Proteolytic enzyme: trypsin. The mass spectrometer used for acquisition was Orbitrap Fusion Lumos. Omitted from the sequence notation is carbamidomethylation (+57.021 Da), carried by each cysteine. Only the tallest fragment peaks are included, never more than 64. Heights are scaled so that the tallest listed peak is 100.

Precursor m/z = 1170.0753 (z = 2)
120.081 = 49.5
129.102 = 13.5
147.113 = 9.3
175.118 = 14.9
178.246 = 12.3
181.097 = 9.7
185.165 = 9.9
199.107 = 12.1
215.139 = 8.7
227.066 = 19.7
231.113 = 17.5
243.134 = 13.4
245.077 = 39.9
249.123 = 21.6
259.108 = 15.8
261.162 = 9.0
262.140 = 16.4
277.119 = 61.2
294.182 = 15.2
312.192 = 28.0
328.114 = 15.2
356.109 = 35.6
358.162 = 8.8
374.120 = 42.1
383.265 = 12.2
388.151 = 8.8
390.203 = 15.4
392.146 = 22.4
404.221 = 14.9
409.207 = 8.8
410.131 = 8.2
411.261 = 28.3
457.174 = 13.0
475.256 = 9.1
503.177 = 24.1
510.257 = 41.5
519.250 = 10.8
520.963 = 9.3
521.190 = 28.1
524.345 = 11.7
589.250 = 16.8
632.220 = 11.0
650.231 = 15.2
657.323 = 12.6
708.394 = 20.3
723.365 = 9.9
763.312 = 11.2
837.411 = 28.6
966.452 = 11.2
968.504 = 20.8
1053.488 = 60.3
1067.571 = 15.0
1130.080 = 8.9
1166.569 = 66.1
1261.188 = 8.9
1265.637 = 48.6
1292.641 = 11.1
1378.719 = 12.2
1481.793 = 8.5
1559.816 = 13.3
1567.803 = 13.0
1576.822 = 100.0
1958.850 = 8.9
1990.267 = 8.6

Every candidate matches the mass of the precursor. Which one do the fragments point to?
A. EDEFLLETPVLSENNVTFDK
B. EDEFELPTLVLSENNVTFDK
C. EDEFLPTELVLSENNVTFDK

Answer: B (EDEFELPTLVLSENNVTFDK). Totals of matched b and y ions: 13 for A, 17 for B and 14 for C.

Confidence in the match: 90%
Annotation:
147.113  y1
262.140  y2
409.207  y3
510.257  y4
723.365  y6
837.411  y7
966.452  y8
1053.488  y9
1166.569  y10
1265.637  y11
1378.719  y12
1576.822  y14
245.077  b2
374.120  b3
521.190  b4
650.231  b5
763.312  b6
129.102  y1-18
227.066  b2-18
356.109  b3-18
503.177  b4-18
632.220  b5-18
181.097  internal PT-18
199.107  internal PT
215.139  internal TL
231.113  internal TF-18
243.134  internal EL
249.123  internal TF
259.108  internal EF-18
277.119  internal EF
294.182  internal LPT-18
312.192  internal LPT
390.203  internal FEL
392.146  internal DEF
411.261  internal PTLV
524.345  internal PTLVL
120.081  Imm-F